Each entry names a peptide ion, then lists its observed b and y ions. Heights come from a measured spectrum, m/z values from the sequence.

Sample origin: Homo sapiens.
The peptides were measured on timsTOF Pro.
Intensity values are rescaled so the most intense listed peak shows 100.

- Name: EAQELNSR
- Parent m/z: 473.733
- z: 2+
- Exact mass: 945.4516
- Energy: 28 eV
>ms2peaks
  376.1939 26 = y3
  489.2780 34 = y4
  618.3206 100 = y5
  746.3792 25 = y6
  817.4163 25 = y7
$$$$

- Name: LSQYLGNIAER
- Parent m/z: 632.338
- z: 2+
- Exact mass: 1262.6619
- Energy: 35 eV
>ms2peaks
  304.1616 59 = y2
  488.2827 36 = y4
  602.3256 36 = y5
  659.3471 100 = y6
  772.4312 49 = y7
  776.3937 35 = b7
  889.4778 48 = b8
  935.4945 46 = y8
  1063.5531 31 = y9
  1150.5851 18 = y10
$$$$

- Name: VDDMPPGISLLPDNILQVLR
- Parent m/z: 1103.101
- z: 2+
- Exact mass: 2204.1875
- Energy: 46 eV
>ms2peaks
  330.1296 100 = b3
  387.2714 95 = y3
  558.2228 65 = b5
  628.4141 87 = y5
  712.2971 50 = b7
  825.3811 62 = b8
  1067.6207 48 = y9
  1138.5813 50 = b11
  1380.8209 76 = y12
$$$$

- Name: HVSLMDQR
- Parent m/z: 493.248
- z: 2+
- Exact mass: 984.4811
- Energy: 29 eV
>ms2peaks
  549.2449 34 = y4
  568.2912 70 = b5
  662.3290 72 = y5
  683.3181 55 = b6
  749.3610 82 = y6
  848.4294 100 = y7
$$$$

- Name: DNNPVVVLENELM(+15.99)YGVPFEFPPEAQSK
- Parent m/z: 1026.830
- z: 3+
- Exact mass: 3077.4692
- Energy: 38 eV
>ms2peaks
  378.6980 57 = y7++
  540.2413 100 = b5
  562.2831 40 = y5
  638.8140 50 = y11++
  639.3097 39 = b6
  659.3359 38 = y6
  688.3483 64 = y12++
  738.3781 37 = b7
  756.3887 71 = y7
  798.3907 46 = y14++
  851.4622 14 = b8
  903.4570 27 = y8
  980.5048 34 = b9
  1032.4996 22 = y9
  1094.5476 17 = b10
  1179.5681 33 = y10
  1276.6208 29 = y11
  1432.7107 64 = y13
$$$$

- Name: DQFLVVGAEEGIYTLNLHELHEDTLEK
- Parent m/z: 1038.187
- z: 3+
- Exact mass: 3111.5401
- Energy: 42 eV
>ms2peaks
  391.1612 100 = b3
  504.2453 72 = b4
  603.3137 59 = b5
  702.3821 64 = b6
  1113.5422 63 = y9
  1255.6241 83 = y22++
  1305.1583 100 = y23++
$$$$

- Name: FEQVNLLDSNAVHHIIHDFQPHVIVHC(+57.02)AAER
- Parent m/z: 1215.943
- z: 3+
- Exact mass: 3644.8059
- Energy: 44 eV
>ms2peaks
  277.1183 67 = b2
  504.2453 70 = b4
  731.3723 53 = b6
  844.4564 39 = b7
  959.4833 94 = b8
  984.5079 85 = b17++
  1158.5820 98 = y19++
  1179.5850 89 = b20++
  1296.6407 100 = b22++
  1346.1749 88 = b23++
  1520.7806 88 = b26++
$$$$